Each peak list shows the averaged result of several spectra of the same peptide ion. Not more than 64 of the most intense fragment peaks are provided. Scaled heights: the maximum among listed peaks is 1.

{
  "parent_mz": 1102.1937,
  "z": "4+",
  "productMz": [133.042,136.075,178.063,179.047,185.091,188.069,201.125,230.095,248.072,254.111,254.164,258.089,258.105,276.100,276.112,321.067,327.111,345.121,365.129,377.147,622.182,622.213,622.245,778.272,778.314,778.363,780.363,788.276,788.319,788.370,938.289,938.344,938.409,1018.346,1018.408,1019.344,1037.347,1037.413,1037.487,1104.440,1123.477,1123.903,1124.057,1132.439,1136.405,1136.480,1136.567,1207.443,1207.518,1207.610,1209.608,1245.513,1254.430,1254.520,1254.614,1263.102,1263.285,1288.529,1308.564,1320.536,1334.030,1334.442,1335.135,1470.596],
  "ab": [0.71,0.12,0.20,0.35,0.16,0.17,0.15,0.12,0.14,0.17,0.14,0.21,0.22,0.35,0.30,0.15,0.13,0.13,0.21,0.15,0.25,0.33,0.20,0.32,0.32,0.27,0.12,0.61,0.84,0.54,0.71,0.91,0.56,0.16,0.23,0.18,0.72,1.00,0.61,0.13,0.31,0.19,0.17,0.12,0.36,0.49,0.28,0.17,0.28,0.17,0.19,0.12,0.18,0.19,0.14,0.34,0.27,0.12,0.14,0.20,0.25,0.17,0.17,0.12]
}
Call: RPVC[+57.0215]C[+57.0215]DPC[+57.0215]SLQEGC[+57.0215]C[+57.0215]RPITC[+57.0215]C[+57.0215]PSSC[+57.0215]TAVVC[+57.0215]RPC[+57.0215]C[+57.0215]W, fairly high
Mods: carbamidomethylation on C4, carbamidomethylation on C5, carbamidomethylation on C8, carbamidomethylation on C14, carbamidomethylation on C15, carbamidomethylation on C20, carbamidomethylation on C21, carbamidomethylation on C25, carbamidomethylation on C30, carbamidomethylation on C33 and carbamidomethylation on C34; Calculated monoisotopic mass: 4404.7457 Da; Cleavages seen: 15 of 34; Residues the ladder does not order: R1-P2, V3-D6, P7-S9, Q11-R16, P17-I18, T19-C21, P22-C25, P32-C33, C34-W35
Peak assignments: 133.04 [C(cam) immonium], 254.16 [b2], 327.11 [int. PC[+57.0215]S-H2O], 345.12 [int. PC[+57.0215]S], 365.13 [y2], 622.21 [y4], 778.31 [y5], 788.32 [b6], 938.34 [y6], 1018.41 [b16++], 1037.41 [y7], 1104.44 [a9], 1123.48 [b18++], 1132.44 [b9], 1136.48 [y8], 1207.52 [y9], 1245.51 [b10], 1308.56 [y10], 1334.03 [b21++]

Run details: The analysed material came from Homo sapiens. Peptides were fragmented with HCD.